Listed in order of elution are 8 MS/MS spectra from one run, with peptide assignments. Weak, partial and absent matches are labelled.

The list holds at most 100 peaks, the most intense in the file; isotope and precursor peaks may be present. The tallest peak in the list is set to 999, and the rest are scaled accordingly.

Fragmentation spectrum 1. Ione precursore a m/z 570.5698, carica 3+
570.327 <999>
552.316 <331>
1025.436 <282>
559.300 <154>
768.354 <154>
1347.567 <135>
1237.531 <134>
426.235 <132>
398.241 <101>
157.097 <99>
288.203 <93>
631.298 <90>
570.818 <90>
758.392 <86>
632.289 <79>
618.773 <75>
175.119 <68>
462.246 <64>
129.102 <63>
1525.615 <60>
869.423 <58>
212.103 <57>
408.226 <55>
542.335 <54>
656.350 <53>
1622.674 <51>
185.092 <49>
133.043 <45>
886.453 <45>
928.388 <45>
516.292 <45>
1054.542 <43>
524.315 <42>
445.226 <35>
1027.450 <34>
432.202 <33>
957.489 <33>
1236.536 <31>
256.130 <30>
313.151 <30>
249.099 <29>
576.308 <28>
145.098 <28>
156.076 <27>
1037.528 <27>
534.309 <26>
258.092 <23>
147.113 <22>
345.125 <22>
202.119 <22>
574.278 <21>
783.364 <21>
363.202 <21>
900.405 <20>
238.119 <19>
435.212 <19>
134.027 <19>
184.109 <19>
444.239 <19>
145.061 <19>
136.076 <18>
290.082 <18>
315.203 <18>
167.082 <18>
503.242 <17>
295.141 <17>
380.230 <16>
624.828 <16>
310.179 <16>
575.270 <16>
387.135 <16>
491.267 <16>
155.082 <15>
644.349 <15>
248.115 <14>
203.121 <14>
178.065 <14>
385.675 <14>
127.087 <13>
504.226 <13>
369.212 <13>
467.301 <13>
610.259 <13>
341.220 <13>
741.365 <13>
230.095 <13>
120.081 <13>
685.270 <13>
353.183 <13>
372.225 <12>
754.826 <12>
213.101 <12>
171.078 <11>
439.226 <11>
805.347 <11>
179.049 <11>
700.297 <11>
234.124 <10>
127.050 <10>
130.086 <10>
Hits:
- SPC(+57.02)Q(+0.98)PNPC(+57.02)HGAAPC(+57.02)R: 95%
Backbone bonds with an ion: 12 of 14
Neutral mass: 1708.688 Da
Annotated peaks:
- 133.043: imm(C(cam))
- 157.097: a2
- 167.082: b2-H2O
- 175.119: y1
- 185.092: b2
- 345.125: b3
- 387.135: internal-PC(+57.02)Q(+0.98)
- 432.202: y3
- 503.242: y4
- 574.278: y5
- 610.259: y11-NH3^2
- 618.773: y11^2
- 631.298: y6
- 768.354: y7
- 928.388: y8
- 1025.436: y9
- 1236.536: y11
- 1525.615: y13
- 1622.674: y14

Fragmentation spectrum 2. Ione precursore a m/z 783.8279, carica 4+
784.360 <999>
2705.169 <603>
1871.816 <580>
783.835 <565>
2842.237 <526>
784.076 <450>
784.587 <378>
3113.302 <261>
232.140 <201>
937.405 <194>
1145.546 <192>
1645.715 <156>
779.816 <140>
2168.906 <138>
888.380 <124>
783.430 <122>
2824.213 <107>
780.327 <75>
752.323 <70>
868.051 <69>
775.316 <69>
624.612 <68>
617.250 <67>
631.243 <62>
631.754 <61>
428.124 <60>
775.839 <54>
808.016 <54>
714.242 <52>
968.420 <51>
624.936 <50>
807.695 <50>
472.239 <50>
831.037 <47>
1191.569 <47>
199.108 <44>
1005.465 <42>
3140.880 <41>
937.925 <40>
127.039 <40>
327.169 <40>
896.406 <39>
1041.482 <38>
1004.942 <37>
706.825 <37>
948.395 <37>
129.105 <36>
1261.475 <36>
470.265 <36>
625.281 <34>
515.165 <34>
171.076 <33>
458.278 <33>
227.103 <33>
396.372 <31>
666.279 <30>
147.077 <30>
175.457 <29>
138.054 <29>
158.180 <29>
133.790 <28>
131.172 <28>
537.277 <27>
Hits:
- C(+57.02)EHSQ(+0.98)ALHC(+57.02)HPEAC(+57.02)GPDATC(+57.02)VNRPDGR: 35%
Neutral mass: 3131.282 Da
Annotated peaks:
- 232.140: y2
- 624.612: y17^3
- 631.243: b10^2
- 714.242: b6
- 779.816: b13^2
- 948.395: y25^3
- 1004.942: y18^2
- 1145.546: y10
- 1261.475: b10
- 1645.715: y15
- 1871.816: y17
- 2168.906: y19

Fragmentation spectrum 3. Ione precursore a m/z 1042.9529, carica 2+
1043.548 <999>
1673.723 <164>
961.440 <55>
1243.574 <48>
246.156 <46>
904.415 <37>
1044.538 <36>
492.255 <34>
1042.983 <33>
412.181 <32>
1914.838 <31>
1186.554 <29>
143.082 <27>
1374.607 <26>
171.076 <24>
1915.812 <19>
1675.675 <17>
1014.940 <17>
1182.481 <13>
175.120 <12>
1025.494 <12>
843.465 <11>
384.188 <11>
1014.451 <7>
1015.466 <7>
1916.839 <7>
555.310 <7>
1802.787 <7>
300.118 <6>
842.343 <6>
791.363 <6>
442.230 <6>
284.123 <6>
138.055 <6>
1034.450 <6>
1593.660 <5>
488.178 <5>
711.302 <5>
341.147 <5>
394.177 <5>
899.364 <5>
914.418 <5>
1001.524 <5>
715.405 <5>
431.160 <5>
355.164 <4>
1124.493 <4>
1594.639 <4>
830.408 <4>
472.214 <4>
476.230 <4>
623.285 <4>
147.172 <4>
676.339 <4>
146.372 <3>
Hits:
- GP(+15.99)P(+15.99)GAP(+15.99)GEMGPQGP(+15.99)P(+15.99)GEP(+15.99)GFR: 75%
Neutral mass: 2083.891 Da
Annotated peaks:
- 143.082: a2
- 171.076: b2
- 175.120: y1
- 284.123: b3
- 300.118: internal-P(+15.99)GE
- 341.147: b4
- 355.164: internal-P(+15.99)P(+15.99)GA
- 384.188: a5
- 394.177: b5-H2O
- 412.181: b5
- 431.160: internal-P(+15.99)GEM
- 488.178: internal-P(+15.99)GEMG
- 492.255: y4
- 711.302: b8
- 791.363: y7
- 842.343: b9
- 899.364: b10
- 904.415: y8
- 961.440: y9
- 1014.451: y20^2
- 1034.450: parent-NH3^2
- 1124.493: b12
- 1186.554: y11
- 1243.574: y12
- 1374.607: y13
- 1593.660: b17
- 1673.723: y16
- 1914.838: y19

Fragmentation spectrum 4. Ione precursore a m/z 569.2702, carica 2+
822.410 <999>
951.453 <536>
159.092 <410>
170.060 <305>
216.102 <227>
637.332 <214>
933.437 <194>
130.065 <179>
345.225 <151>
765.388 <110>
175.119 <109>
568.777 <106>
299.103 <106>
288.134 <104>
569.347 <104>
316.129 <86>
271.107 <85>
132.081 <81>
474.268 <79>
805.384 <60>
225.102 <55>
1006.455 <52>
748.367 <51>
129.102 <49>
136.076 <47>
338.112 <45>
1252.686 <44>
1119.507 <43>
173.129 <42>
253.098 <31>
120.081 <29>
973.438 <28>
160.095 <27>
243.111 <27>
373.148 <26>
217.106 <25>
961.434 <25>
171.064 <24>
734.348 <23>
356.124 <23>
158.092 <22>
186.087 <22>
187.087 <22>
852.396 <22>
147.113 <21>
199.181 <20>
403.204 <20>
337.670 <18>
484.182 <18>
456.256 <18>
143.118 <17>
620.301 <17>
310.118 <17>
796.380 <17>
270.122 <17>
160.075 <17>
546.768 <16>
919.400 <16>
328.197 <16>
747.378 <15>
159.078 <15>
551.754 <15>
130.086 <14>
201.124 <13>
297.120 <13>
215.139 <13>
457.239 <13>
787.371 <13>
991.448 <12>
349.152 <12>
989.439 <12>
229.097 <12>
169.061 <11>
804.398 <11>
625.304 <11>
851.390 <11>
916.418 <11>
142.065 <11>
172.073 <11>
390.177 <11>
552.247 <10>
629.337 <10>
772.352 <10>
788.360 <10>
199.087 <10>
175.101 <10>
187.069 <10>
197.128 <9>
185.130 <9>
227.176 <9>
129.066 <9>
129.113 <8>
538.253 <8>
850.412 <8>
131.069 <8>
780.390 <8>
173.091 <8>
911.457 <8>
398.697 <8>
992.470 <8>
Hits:
- WQ(+0.98)GQYEGLR: 99%
Backbone bonds with an ion: 7 of 8
Neutral mass: 1136.526 Da
Annotated peaks:
- 129.113: imm(R)
- 136.076: imm(Y)
- 158.092: y1-NH3
- 159.092: imm(W)
- 160.095: imm(W) M+1
- 175.119: y1
- 186.087: internal-GQ
- 288.134: a2
- 299.103: b2-NH3
- 316.129: b2
- 328.197: y3-NH3
- 345.225: y3
- 349.152: internal-GQY
- 356.124: b3-NH3
- 373.148: b3
- 456.256: y4-H2O
- 457.239: y4-NH3
- 474.268: y4
- 484.182: b4-NH3
- 620.301: y5-NH3
- 637.332: y5
- 747.378: y6-H2O
- 748.367: y6-NH3
- 765.388: y6
- 804.398: y7-H2O
- 805.384: y7-NH3
- 822.410: y7
- 933.437: y8-H2O
- 951.453: y8

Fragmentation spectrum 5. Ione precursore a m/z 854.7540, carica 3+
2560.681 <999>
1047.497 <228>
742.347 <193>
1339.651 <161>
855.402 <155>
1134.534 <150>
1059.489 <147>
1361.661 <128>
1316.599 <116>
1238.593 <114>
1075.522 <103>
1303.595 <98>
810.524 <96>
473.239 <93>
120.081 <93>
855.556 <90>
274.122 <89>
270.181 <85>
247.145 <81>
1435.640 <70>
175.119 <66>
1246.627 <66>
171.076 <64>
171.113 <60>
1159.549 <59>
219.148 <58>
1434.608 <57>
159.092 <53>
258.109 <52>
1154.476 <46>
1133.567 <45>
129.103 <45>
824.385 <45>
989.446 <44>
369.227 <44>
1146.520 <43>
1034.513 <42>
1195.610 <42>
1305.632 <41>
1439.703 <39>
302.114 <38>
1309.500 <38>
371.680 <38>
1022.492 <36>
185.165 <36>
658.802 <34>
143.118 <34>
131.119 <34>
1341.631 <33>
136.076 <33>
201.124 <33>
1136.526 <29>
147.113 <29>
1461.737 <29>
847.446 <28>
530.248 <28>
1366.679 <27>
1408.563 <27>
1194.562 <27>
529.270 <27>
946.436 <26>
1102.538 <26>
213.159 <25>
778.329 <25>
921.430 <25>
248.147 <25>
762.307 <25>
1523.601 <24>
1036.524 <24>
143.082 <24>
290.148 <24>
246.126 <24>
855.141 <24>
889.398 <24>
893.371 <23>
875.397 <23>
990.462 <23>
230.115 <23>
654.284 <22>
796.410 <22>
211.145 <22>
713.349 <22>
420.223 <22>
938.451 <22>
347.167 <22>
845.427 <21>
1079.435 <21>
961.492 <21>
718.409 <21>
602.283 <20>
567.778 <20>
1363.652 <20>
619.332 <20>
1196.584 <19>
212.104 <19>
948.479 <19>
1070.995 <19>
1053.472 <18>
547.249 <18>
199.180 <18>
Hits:
- IVPLP(+15.99)GP(+15.99)P(+15.99)GAEGLP(+15.99)GSP(+15.99)GFP(+15.99)GPQGDR: 20%
- IVP(+15.99)LP(+15.99)GPP(+15.99)GAEGLP(+15.99)GSP(+15.99)GFP(+15.99)GPQGDR: 15%
The site of the modification is ambiguous.
Neutral mass: 2561.240 Da
Annotated peaks (first sequence):
- 120.081: imm(F)
- 175.119: y1
- 185.165: a2
- 213.159: b2
- 290.148: y2
- 347.167: y3
- 371.680: y7^2
- 530.248: y10^2
- 602.283: y12^2
- 658.802: y13^2
- 742.347: y7
- 946.436: y9
- 1059.489: y10
- 1133.567: b12
- 1146.520: y11
- 1316.599: y13

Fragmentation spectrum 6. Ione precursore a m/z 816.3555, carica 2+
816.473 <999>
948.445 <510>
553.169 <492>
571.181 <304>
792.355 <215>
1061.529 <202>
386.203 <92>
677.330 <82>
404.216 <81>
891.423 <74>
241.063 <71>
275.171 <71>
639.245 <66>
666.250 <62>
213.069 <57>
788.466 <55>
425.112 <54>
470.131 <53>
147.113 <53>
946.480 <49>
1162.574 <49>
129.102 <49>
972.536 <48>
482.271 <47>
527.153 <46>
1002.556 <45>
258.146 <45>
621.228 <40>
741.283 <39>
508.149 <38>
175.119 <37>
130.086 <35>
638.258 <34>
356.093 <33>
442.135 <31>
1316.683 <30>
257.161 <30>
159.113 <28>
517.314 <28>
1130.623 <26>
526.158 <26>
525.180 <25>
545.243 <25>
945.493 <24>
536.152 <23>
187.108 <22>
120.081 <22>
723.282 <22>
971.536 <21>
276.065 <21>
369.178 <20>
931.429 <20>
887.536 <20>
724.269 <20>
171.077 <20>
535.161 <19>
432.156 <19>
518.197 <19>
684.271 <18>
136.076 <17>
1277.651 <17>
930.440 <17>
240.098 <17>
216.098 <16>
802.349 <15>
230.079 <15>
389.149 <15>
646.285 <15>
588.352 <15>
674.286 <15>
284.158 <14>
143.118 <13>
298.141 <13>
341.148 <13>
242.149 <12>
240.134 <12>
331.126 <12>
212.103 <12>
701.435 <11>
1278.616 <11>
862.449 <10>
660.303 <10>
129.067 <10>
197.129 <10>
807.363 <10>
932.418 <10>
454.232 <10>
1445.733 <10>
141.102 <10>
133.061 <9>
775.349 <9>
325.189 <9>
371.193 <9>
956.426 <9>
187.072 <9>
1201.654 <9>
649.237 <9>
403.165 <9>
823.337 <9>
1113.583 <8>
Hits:
- C(+39.99)PDNTLGVDC(+57.02)IEQK: 75%
Neutral mass: 1630.696 Da
Annotated peaks:
- 129.102: y1-H2O
- 130.086: y1-NH3
- 147.113: y1
- 213.069: a2
- 216.098: internal-NT
- 230.079: internal-DN
- 241.063: b2
- 257.161: y2-H2O
- 258.146: y2-NH3
- 275.171: y2
- 276.065: internal-DC(+57.02)
- 331.126: internal-DNT
- 356.093: b3
- 371.193: internal-IEQ
- 386.203: y3-H2O
- 389.149: internal-DC(+57.02)I
- 403.165: internal-C(+57.02)IE
- 404.216: y3
- 432.156: internal-GVDC(+57.02)
- 470.131: b4
- 553.169: b5-H2O
- 571.181: b5
- 660.303: y5-NH3
- 666.250: b6-H2O
- 677.330: y5
- 684.271: b6
- 723.282: b7-H2O
- 724.269: b7-NH3
- 741.283: b7
- 792.355: y6
- 807.363: parent-H2O^2
- 823.337: b8-NH3
- 891.423: y7
- 930.440: y8-H2O
- 931.429: y8-NH3
- 948.445: y8
- 1061.529: y9
- 1162.574: y10

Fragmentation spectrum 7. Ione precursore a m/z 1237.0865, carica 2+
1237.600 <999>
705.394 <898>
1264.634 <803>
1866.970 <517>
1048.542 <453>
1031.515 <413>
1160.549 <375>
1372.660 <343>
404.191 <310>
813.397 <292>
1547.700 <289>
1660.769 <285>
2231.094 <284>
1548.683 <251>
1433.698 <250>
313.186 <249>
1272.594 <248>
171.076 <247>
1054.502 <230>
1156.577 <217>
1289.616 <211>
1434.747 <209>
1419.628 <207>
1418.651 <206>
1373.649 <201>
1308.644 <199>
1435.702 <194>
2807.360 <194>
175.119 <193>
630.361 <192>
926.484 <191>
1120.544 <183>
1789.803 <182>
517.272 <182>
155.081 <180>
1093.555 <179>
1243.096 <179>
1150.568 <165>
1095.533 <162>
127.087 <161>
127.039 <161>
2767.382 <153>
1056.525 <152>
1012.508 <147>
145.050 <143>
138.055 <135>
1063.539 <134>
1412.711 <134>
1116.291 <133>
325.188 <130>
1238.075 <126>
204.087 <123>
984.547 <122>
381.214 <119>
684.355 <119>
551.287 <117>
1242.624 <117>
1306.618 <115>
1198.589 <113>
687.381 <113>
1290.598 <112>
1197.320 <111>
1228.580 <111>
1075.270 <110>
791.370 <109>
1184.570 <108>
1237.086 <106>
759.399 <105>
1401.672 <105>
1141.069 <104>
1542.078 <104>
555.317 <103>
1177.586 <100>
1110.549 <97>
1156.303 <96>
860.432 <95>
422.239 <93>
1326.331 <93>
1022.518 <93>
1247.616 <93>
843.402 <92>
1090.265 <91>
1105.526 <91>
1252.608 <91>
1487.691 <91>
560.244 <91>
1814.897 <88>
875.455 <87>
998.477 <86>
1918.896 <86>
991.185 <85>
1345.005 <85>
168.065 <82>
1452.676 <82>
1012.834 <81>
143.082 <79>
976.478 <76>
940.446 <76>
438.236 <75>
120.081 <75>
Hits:
- IAQLEEELEEEQ(+0.98)GNTELINDR: 99%
Backbone bonds with an ion: 15 of 20
Neutral mass: 2472.158 Da
Annotated peaks:
- 175.119: y1
- 313.186: b3
- 404.191: y3
- 517.272: y4
- 555.317: b5
- 630.361: y5
- 684.355: b6
- 759.399: y6
- 813.397: b7
- 860.432: y7
- 926.484: b8
- 1031.515: y9
- 1156.577: a10
- 1160.549: y10
- 1184.570: b10
- 1228.580: parent-NH3^2
- 1237.086: parent^2
- 1272.594: y11-NH3
- 1289.616: y11
- 1418.651: y12
- 1547.700: y13
- 1660.769: y14
- 1789.803: y15

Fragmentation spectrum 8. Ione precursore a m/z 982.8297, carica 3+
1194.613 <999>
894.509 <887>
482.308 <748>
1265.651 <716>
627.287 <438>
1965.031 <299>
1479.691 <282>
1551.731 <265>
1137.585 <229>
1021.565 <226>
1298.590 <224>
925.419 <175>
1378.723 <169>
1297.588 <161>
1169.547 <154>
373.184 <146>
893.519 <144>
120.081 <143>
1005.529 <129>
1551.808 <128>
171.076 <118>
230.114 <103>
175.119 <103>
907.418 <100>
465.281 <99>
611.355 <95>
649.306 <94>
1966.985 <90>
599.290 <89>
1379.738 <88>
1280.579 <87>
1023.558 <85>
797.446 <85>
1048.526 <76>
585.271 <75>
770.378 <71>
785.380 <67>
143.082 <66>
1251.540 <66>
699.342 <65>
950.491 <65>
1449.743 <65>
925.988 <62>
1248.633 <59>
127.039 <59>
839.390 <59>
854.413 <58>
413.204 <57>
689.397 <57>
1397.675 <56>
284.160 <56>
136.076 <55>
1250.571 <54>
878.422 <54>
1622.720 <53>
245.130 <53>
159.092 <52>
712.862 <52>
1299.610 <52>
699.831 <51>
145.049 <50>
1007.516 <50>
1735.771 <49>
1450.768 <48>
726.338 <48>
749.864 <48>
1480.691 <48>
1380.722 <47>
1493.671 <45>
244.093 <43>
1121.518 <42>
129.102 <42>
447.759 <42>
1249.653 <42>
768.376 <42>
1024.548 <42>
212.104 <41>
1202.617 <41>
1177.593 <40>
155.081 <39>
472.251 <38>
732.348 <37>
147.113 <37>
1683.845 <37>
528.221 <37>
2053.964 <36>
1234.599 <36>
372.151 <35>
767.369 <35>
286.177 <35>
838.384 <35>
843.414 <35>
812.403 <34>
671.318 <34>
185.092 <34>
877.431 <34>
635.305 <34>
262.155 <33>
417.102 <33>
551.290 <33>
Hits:
- FGGEHVPNSPFQVTALAGDQPSVQ(+0.98)PPLR: 99%
Backbone bonds with an ion: 16 of 27
Neutral mass: 2945.467 Da
Annotated peaks:
- 120.081: imm(F)
- 175.119: y1
- 185.092: internal-SP
- 212.104: internal-PN
- 244.093: internal-DQ
- 245.130: internal-PF
- 284.160: internal-PSV
- 286.177: internal-TAL
- 372.151: internal-AGDQ
- 373.184: internal-PFQ
- 413.204: internal-PSVQ(+0.98)
- 447.759: y8^2
- 465.281: y4-NH3
- 482.308: y4
- 528.221: b5
- 585.271: b11^2
- 599.290: a6
- 611.355: y5
- 627.287: b6
- 649.306: b12^2
- 671.318: internal-PNSPFQ
- 797.446: y7
- 838.384: b8
- 894.509: y8
- 907.418: b9-H2O
- 925.419: b9
- 1005.529: y9-NH3
- 1137.585: y10
- 1169.547: b11
- 1177.593: y11-NH3
- 1194.613: y11
- 1248.633: y12-NH3
- 1265.651: y12
- 1280.579: b12-NH3
- 1297.588: b12
- 1298.590: b12 M+1
- 1378.723: y13
- 1449.743: y14
- 1479.691: b14-H2O
- 1480.691: b14-H2O M+1
- 1551.731: b15-NH3

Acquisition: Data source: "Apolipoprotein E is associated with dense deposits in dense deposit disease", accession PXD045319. Sample: Homo sapiens. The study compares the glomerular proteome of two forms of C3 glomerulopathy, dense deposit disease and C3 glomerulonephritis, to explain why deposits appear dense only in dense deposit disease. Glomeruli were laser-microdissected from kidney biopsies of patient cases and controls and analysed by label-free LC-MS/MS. The sample: material: laser-microdissected glomeruli (FFPE kidney biopsy). The proteins were cleaved with trypsin.